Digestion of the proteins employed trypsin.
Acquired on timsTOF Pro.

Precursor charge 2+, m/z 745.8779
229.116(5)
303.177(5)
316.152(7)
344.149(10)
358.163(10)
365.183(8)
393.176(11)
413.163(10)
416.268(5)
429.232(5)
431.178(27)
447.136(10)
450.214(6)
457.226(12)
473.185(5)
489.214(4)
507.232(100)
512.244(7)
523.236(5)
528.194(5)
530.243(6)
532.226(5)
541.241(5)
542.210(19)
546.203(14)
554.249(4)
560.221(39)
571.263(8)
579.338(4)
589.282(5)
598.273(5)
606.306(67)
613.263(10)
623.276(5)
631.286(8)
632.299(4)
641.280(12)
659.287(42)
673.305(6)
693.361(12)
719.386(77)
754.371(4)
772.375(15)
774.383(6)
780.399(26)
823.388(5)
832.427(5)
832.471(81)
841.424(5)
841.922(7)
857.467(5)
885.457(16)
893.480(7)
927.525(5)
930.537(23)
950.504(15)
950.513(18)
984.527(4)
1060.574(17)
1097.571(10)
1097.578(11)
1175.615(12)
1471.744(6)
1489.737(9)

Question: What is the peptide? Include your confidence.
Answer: SDIDEVILVGGMSR [confident, 99%]

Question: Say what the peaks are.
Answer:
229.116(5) ?
303.177(5) ?
316.152(7) b3
344.149(10) ?
358.163(10) internal IDE
365.183(8) ?
393.176(11) ?
413.163(10) b4-H2O
416.268(5) ?
429.232(5) ?
431.178(27) b4
447.136(10) ?
450.214(6) y4
457.226(12) ?
473.185(5) internal DIDE
489.214(4) ?
507.232(100) y5
512.244(7) ?
523.236(5) ?
528.194(5) ?
530.243(6) ?
532.226(5) a5
541.241(5) ?
542.210(19) b5-H2O
546.203(14) ?
554.249(4) ?
560.221(39) b5
571.263(8) ?
579.338(4) ?
589.282(5) y6-NH3
598.273(5) ?
606.306(67) y6
613.263(10) ?
623.276(5) ?
631.286(8) ?
632.299(4) ?
641.280(12) b6-H2O
659.287(42) b6
673.305(6) ?
693.361(12) y13-H2O 2+
719.386(77) y7
754.371(4) b7-H2O
772.375(15) b7
774.383(6) ?
780.399(26) ?
823.388(5) ?
832.427(5) ?
832.471(81) y8
841.424(5) ?
841.922(7) ?
857.467(5) a8
885.457(16) b8
893.480(7) ?
927.525(5) ?
930.537(23) ?
950.504(15) ?
950.513(18) ?
984.527(4) b9
1060.574(17) y10
1097.571(10) ?
1097.578(11) ?
1175.615(12) y11
1471.744(6) ?
1489.737(9) ?
Further peaks fit a co-eluting peptide: ATGYFGLSNYLGAR [z=2] - y3 = 303.177; b4 = 393.176; y7 = 780.399; y8 = 893.480; y9 = 950.504; y10 = 1097.578